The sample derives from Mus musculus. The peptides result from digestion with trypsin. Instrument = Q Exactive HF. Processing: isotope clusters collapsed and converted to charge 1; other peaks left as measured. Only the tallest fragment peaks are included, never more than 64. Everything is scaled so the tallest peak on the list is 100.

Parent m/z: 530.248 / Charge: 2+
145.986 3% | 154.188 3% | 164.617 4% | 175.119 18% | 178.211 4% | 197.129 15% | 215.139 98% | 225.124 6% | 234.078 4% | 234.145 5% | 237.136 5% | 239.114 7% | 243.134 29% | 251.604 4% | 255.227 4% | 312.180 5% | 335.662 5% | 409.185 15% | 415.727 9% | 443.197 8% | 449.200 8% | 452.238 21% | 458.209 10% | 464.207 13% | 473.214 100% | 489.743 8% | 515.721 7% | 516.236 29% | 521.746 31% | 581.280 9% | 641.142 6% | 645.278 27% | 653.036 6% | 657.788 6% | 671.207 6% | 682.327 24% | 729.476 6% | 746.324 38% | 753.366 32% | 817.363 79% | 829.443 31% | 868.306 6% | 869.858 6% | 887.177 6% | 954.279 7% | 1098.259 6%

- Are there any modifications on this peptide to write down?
  Yes (oxidation on M7).

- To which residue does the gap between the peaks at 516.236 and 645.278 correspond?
  For a gap of 129.042, the match is glutamate (E), with residue mass 129.043.

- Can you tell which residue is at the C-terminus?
  Residue: arginine (R).

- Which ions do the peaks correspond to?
  175.119 [y1+] | 312.180 [y2+] | 516.236 [y4+] | 645.278 [y5+] | 746.324 [y6+] | 817.363 [y7+] | 409.185 [y7++] | 243.134 [b2+] | 443.197 [b8++] | 452.238 [y4-CH4SO+] | 581.280 [y5-CH4SO+] | 682.327 [y6-CH4SO+] | 753.366 [y7-CH4SO+] | 225.124 [b2-H2O+] | 215.139 [a2+]

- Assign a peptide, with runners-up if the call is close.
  {"ELATEGM[+15.9949]HR": "almost certain, 99%"}

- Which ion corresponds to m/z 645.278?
  The peak at m/z 645.278 is the ion y5+, which here means the last 5 residues (EGMHR), charge 1+.